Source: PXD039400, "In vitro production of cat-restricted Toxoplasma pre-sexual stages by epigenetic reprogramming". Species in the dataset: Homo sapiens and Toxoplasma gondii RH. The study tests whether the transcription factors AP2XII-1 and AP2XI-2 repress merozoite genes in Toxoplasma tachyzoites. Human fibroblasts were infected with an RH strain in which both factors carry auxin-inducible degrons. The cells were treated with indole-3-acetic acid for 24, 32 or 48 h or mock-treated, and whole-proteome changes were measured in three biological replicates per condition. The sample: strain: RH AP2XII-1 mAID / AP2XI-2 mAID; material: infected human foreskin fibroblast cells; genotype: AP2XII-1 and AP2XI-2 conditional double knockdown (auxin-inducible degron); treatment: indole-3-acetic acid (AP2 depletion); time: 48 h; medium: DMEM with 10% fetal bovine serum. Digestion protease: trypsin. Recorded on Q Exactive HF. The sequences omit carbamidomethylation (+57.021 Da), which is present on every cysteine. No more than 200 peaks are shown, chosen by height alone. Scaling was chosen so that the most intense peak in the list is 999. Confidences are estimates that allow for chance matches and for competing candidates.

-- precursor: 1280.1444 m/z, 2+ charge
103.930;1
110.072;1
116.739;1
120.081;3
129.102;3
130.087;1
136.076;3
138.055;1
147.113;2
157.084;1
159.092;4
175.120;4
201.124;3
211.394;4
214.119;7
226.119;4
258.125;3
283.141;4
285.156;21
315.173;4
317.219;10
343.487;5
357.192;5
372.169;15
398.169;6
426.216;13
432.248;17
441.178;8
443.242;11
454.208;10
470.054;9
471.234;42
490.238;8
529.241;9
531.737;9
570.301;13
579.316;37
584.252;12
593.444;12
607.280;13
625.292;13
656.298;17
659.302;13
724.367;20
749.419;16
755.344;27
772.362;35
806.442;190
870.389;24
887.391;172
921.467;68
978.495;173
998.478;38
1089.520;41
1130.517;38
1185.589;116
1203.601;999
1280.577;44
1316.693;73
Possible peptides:
1. VNAWVEDTTGGLIPQGN[Deamidated]GGIFDIGK 0.99
Mods: deamidation on N17
Chemical formula: C114H175N29O38
Precursor error: +3.5 ppm
Cleavages seen: 15 of 24
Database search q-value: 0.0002
Protein match: Putative transmembrane protein (BN1205_014440, A0A0F7UMW9)
Taxon: Toxoplasma gondii
Order not shown by the fragments: V1-N2, E6-G11, P14-Q15, G19-I20, I23-G24
Fragment ions: 120.081 -> imm(F); 129.102 -> y1-H2O+; 130.087 -> y1-NH3+; 147.113 -> y1+; 159.092 -> imm(W); 214.119 -> b2+; 226.119 -> int PQ; 258.125 -> int AW; 283.141 -> int PQG; 285.156 -> b3+; 317.219 -> y3+; 357.192 -> int AWV; 372.169 -> int NAW; 398.169 -> int PQGN[Deamidated]; 432.248 -> y4+; 443.242 -> a4+; 454.208 -> b4-NH3+; 471.234 -> b4+; 570.301 -> b5+; 579.316 -> y5+; 749.419 -> y7+; 806.442 -> y8+; 921.467 -> y9+; 978.495 -> y10+; 998.478 -> b9-H2O+; 1089.520 -> y11-NH3+; 1130.517 -> b11+; 1185.589 -> y12-H2O+; 1203.601 -> y12+; 1316.693 -> y13+